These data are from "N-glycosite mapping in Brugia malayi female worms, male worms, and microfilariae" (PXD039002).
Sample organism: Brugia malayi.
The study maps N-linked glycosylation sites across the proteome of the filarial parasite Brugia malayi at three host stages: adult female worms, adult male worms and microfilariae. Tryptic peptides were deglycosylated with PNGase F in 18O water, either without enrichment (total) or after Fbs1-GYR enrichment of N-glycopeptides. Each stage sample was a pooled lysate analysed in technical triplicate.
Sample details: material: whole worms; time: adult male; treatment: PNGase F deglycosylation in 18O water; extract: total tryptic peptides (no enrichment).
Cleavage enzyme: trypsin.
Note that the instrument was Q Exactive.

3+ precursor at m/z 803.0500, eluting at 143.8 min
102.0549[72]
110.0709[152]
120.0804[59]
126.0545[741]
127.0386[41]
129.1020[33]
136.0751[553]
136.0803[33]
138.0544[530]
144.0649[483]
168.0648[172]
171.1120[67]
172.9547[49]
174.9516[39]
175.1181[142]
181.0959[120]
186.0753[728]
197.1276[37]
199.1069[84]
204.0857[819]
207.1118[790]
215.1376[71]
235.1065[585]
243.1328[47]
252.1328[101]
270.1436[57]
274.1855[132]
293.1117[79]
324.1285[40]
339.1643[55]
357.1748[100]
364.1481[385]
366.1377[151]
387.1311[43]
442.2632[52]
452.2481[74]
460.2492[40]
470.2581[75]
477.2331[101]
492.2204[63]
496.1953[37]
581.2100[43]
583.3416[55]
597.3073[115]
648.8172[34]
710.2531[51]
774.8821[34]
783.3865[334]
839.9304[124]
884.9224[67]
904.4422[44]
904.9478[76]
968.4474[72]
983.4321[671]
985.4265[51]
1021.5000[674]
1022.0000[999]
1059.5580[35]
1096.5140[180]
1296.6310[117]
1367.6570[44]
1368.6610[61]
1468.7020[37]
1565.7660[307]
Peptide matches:
#1 AYELPTASLLPC[+57.0215]EHGEVR, carrying O-linked sugar of composition HexNAc1Hex1 (+365.132 Da) at an undetermined site | 90%
Labelled peaks: [(175.1181, "y1"), (274.1855, "y2"), (460.2492, "y4"), (597.3073, "y5"), (983.4321, "y8"), (492.2204, "y8²⁺"), (1096.5140, "y9"), (1296.6310, "y11"), (648.8172, "y11²⁺"), (1367.6570, "y12"), (1468.7020, "y13"), (1565.7660, "y14"), (783.3865, "y14²⁺"), (839.9304, "y15²⁺"), (904.4422, "y16²⁺"), (235.1065, "b2"), (364.1481, "b3"), (477.2331, "b4"), (1059.5580, "b10"), (207.1118, "a2"), (138.0544, "HexNAc fragment oxonium"), (144.0649, "HexNAc fragment oxonium"), (168.0648, "HexNAc-2H2O oxonium"), (186.0753, "HexNAc-H2O oxonium"), (204.0857, "HexNAc oxonium"), (366.1377, "HexHexNAc oxonium"), (1021.5000, "Y0²⁺"), (171.1120, "PT-CO internal"), (181.0959, "PT-H2O internal"), (199.1069, "PT internal"), (215.1376, "EL-CO internal"), (243.1328, "EL internal"), (252.1328, "PTA-H2O internal"), (270.1436, "PTA internal"), (293.1117, "YE internal"), (324.1285, "EHG internal"), (357.1748, "PTAS internal"), (387.1311, "PC[+57.0215]E internal"), (470.2581, "PTASL internal"), (581.2100, "PC[+57.0215]EHG internal"), (583.3416, "PTASLL internal"), (710.2531, "PC[+57.0215]EHGE internal"), (102.0549, "immonium E"), (110.0709, "immonium H"), (136.0751, "immonium Y"), (904.9478, "y16²⁺ 13C"), (1022.0000, "Y0²⁺ 13C"), (1368.6610, "y12 13C")]